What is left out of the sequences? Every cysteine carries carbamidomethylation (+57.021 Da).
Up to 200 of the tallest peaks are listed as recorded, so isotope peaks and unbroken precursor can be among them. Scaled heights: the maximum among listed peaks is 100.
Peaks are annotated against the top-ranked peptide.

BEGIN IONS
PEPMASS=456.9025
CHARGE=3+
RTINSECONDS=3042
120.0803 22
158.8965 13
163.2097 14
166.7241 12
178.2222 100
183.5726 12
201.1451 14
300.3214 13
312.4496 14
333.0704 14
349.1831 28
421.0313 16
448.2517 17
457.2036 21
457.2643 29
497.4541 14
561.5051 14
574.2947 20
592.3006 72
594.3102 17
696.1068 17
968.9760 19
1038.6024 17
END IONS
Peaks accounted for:
120.08 immonium F
349.18 y3
448.25 y4
574.29 y6-H2O
592.30 y6
Best candidate: GGFTGMLLGSVSSR
Probability correct: 0.60

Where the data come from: The sample is from Mycolicibacterium smegmatis. Conditions of this sample: material: cells; genotype: wild type (untagged); time: stationary phase (24 h); medium: Middlebrook 7H9 with 0.2% glycerol and 0.05% Tween 80; extract: anti-FLAG immunoprecipitation eluate. Proteins were cut into peptides with trypsin. Fragmentation was carried out by HCD, with Orbitrap Fusion Lumos as the instrument.